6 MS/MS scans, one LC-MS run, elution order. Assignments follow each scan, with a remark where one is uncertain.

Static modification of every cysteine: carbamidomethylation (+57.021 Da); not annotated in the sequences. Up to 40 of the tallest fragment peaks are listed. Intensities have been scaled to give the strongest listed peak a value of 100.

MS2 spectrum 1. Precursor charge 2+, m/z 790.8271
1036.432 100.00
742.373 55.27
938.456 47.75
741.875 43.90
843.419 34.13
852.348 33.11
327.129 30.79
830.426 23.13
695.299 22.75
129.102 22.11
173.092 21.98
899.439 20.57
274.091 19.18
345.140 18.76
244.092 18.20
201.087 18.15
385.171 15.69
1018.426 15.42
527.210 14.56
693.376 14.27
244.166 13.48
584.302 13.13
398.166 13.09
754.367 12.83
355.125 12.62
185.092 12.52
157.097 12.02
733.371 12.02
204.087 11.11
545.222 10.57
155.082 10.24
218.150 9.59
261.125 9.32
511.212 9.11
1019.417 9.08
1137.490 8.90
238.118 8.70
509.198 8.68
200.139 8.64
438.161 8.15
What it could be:
1) AEDGATPSPSNET(ph)PK [80%]
2) AEDGATPSPS(ph)NETPK [10%]
Taxon: Macaca mulatta
Peak assignments (best match): y2+ at 244.166 | y7+ at 852.348 | y9+ at 1036.432 | y10+ at 1137.490 | b2+ at 201.087 | b6+ at 545.222 | y1-H2O+ at 129.102 | y7-H3PO4+ at 754.367 | y9-H3PO4+ at 938.456 | y9-H2O+ at 1018.426 | y9-NH3+ at 1019.417 | b4-H2O+ at 355.125 | b6-H2O+ at 527.210 | a2+ at 173.092 | int(DGA) at 244.092 | int(DGAT) at 345.140

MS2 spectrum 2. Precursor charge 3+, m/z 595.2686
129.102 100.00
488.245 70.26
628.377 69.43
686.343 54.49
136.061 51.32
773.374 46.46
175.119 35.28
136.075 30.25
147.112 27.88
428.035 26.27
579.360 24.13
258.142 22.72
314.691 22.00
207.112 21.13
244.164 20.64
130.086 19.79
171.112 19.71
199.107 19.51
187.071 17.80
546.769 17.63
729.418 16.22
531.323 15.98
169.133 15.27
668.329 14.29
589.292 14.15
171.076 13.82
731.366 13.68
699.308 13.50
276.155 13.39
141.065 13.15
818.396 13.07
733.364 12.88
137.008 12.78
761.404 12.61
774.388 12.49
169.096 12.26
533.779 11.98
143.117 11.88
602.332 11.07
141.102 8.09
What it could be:
1) FGSTGST(ph)PPVSPTPSER [50%]
2) FGSTGS(ph)TPPVSPTPSER [20%]
3) FGS(ph)TGSTPPVSPTPSER [15%]
4) FGST(ph)GSTPPVSPTPSER [5%]
Peak assignments (best match): y1+ at 175.119 | y4+ at 488.245 | y5+ at 589.292 | y6+ at 686.343 | y7+ at 773.374 | y10++ at 533.779 | y6-H2O+ at 668.329

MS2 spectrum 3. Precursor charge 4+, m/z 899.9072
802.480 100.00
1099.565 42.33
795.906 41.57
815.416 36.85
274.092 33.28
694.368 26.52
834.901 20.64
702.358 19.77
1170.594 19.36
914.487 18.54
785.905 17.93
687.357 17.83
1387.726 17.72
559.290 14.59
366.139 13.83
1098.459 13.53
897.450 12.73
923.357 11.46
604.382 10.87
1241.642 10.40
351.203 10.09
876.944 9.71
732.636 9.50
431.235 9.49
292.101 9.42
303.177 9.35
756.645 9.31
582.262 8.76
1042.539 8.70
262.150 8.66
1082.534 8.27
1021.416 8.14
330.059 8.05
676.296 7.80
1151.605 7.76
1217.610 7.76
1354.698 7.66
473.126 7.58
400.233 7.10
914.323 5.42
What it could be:
1) GGAGGS(ph)PSSSSGSGSSREDSAPVATAAAAGQVQQQQQR [35%]
2) GGAGGSPS(ph)SSSGSGSSREDSAPVATAAAAGQVQQQQQR [10%]
3) GGAGGSPSS(ph)SSGSGSSREDSAPVATAAAAGQVQQQQQR [5%]
4) GGAGGSPSSS(ph)SGSGSSREDSAPVATAAAAGQVQQQQQR [5%]
5) anything else [45%]
Peak assignments (best match): y2+ at 303.177 | y3+ at 431.235 | y4+ at 559.290 | y5+ at 687.357 | y6+ at 815.416 | y7+ at 914.487 | y8+ at 1042.539 | y9+ at 1099.565 | y10+ at 1170.594 | y11+ at 1241.642 | b21++ at 923.357 | b23++ at 1021.416 | y7-NH3+ at 897.450 | y9-NH3+ at 1082.534 | b25-H2O++ at 1098.459

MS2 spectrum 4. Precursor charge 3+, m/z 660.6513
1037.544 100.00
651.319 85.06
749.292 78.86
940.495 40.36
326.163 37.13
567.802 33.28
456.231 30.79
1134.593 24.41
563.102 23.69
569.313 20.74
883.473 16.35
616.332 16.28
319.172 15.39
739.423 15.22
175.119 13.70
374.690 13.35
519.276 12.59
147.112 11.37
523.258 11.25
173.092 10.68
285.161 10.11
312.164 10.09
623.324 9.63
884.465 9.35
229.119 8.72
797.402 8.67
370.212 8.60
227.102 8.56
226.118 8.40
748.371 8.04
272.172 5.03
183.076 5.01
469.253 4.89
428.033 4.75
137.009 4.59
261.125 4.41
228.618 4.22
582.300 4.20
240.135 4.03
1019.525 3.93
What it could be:
1) (ac)-AS(ph)PSRQPPPGGSGLLHGSR [90%]
2) (ac)-ASPS(ph)RQPPPGGSGLLHGSR [10%]
Share of listed intensity explained: 83%
Peak assignments (best match): y1+ at 175.119 | y3+ at 319.172 | y4+ at 456.231 | y4++ at 228.618 | y5+ at 569.313 | y5++ at 285.161 | y7+ at 739.423 | y7++ at 370.212 | y9+ at 883.473 | y10+ at 940.495 | y11+ at 1037.544 | y11++ at 519.276 | y12+ at 1134.593 | y12++ at 567.802 | y13++ at 616.332 | b6+ at 749.292 | y11-H2O+ at 1019.525 | b2-H3PO4+ at 183.076 | b5-H3PO4+ at 523.258 | b6-H3PO4+ at 651.319 | b6-H3PO4++ at 326.163 | b7-H3PO4+ at 748.371 | b7-H3PO4++ at 374.690 | int(QP) at 226.118 | int(PSRQ) at 469.253

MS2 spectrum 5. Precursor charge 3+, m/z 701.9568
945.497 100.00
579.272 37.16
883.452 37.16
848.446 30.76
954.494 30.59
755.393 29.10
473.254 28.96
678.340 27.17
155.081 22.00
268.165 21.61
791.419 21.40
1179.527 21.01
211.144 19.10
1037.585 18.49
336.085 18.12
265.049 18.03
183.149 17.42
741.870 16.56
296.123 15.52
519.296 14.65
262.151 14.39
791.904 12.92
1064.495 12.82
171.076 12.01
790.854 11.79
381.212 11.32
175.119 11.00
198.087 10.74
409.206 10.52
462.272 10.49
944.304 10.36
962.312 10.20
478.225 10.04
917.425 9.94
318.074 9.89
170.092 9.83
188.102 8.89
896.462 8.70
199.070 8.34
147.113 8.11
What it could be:
1) CTGSGEDES(ph)GVPGLVTSESR [35%]
2) CTGS(ph)GEDESGVPGLVTSESR [30%]
3) CT(ph)GSGEDESGVPGLVTSESR [25%]
Peak assignments (best match): y1+ at 175.119 | y2+ at 262.151 | y4+ at 478.225 | y5+ at 579.272 | y6+ at 678.340 | y7+ at 791.419 | y8+ at 848.446 | y9+ at 945.497 | y9++ at 473.254 | b10-H3PO4+ at 962.312 | int(PGL) at 268.165

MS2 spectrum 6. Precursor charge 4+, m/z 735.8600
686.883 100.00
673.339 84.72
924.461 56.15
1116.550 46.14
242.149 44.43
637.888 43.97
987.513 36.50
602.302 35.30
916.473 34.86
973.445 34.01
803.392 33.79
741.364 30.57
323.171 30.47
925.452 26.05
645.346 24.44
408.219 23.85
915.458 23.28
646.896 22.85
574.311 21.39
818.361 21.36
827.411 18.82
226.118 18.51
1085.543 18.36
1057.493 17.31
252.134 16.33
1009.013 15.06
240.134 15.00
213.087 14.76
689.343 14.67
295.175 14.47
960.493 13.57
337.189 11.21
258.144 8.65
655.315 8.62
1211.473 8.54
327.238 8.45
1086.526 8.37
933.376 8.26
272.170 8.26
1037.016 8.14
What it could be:
1) GHAPPAAAPGPAPLSS(ph)PAREQPQLEEER [70%]
2) GHAPPAAAPGPAPLS(ph)SPAREQPQLEEER [20%]
Taxon: Macaca mulatta
Peak assignments (best match): y6+ at 803.392 | y12++ at 741.364 | y16++ at 973.445 | y18++ at 1057.493 | b7+ at 602.302 | b8+ at 673.339 | b10+ at 827.411 | b11+ at 924.461 | y19-H3PO4++ at 1037.016 | y20-H3PO4++ at 1085.543 | a8+ at 645.346 | int(APG) at 226.118 | int(PAA) at 240.134 | int(PGP) at 252.134 | int(APGP) at 323.171 | int(PPAAA) at 408.219

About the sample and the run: Species in the dataset: Macaca mulatta and Rattus norvegicus. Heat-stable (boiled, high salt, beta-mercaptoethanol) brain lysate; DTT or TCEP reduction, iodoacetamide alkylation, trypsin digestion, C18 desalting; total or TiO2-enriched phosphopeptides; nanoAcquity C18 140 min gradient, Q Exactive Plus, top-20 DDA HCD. Sample conditions: material: dorsolateral prefrontal cortex; time: 15.5 years of age; age group: young; extract: heat-stable fraction, TiO2 phosphopeptide enrichment. The protease used was trypsin.